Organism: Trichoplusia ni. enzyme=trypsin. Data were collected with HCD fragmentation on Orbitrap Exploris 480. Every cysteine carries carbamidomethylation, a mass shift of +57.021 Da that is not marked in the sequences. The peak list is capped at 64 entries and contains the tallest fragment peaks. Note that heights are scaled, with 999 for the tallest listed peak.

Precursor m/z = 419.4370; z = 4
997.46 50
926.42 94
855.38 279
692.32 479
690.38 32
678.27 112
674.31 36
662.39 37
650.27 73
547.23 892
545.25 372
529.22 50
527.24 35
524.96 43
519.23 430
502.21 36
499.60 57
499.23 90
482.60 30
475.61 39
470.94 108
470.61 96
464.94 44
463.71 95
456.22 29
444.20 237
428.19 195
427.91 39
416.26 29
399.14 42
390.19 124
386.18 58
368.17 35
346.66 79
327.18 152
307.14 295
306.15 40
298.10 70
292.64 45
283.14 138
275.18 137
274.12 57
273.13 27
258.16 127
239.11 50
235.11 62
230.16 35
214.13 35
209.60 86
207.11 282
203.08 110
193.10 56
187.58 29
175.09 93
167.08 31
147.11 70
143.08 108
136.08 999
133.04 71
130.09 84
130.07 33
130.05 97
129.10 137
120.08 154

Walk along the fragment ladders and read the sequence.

The precursor ion (m/z 419.4370, charge 4+) has a neutral mass of 1673.719 Da.

y series, reading in from the C-terminus, initial value water plus a proton (19.018):
y1 147.11: +128.09 = K
y2 307.14: +160.03 = C(+57.02)
y3 444.20: +137.06 = H
y4 545.25: +101.05 = T
y5 692.32: +147.07 = F
y6 855.38: +163.06 = Y
y7 926.42: +71.04 = A
y8 997.46: +71.04 = A
The last y ion falls 677.27 short of MH+, which corresponds to an unassigned stretch

The b ladder begins at 1.007 (a proton) and is read from the N-terminus:
b2 258.16: +257.15 = maybe E + K, or R + T; order not shown
b4 547.23: +289.07 = maybe C(+57.02) + E; order not shown
b5 678.27: +131.04 = M

Result: {257.15}{289.07}MAAYFTHCK, incomplete where a mass is shown.

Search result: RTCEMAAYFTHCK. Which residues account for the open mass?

Gap 257.15 -> RT (257.149)
Gap 289.07 -> C[+57.0215]E (289.073)
Peptide mass: 1673.711 Da (calculated).

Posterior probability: 99%
Peak annotations:
mz,ion
120.08,Imm-F
129.10,y1-H2O
130.09,y1-NH3
133.04,Imm-C(cam)
136.08,Imm-Y
143.08,internal AA
147.11,y1
175.09,internal MA-CO
203.08,internal MA
207.11,internal AY-CO
209.60,b3^2+
230.16,a2
235.11,internal AY
239.11,internal TH
258.16,b2
273.13,y4^2+
274.12,b4^2+
298.10,internal HC
306.15,internal AAY
307.14,y2
346.66,y5^2+
368.17,internal FTH-H2O
386.18,internal FTH
390.19,a3
399.14,internal THC
428.19,y6^2+
444.20,y3
463.71,y7^2+
499.23,y8^2+
519.23,a4
527.24,y4-H2O
529.22,b4-H2O
545.25,y4
547.23,b4
650.27,a5
674.31,y5-H2O
678.27,b5
692.32,y5
855.38,y6
926.42,y7
997.46,y8